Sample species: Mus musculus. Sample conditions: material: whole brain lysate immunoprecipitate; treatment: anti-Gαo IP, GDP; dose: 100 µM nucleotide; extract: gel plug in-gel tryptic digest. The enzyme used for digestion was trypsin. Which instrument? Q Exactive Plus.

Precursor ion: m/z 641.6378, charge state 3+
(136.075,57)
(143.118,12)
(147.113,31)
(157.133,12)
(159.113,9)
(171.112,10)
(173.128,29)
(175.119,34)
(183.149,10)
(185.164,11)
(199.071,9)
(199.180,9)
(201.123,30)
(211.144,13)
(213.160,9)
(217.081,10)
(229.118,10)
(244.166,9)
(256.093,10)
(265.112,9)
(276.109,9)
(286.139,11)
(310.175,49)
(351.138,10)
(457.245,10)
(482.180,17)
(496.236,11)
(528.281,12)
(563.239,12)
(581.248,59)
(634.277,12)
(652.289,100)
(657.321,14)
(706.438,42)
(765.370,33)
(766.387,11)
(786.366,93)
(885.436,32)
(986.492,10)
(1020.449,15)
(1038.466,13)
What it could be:
* (+42.01)-NHGMVALGDTVEEAFYK	0.90
Formula: C85H127N21O28S
Cleavages seen: 13 of 16
From protein: Beta-adducin (Add2, Q9QYB8)
Position in protein: 289-305
Order not shown by the fragments: N1-G3, G8-D9
Explained peaks:
b6 652.289
y6 786.366
b5 581.248
imm(Y) 136.075
y2 310.175
b7 765.370
y7 885.436
y1 147.113
internal-TV 201.123
internal-TV-CO 173.128
b4 482.180
b10-H2O 1020.449
y5 657.321
b10 1038.466
b5-H2O 563.239
y4 528.281
b6-H2O 634.277
internal-VA-CO 143.118
internal-LGD 286.139
internal-VA 171.112
internal-DT 217.081
internal-VE 229.118
b3 351.138
y3 457.245
y8 986.492
b2-H2O 276.109
internal-DT-H2O 199.071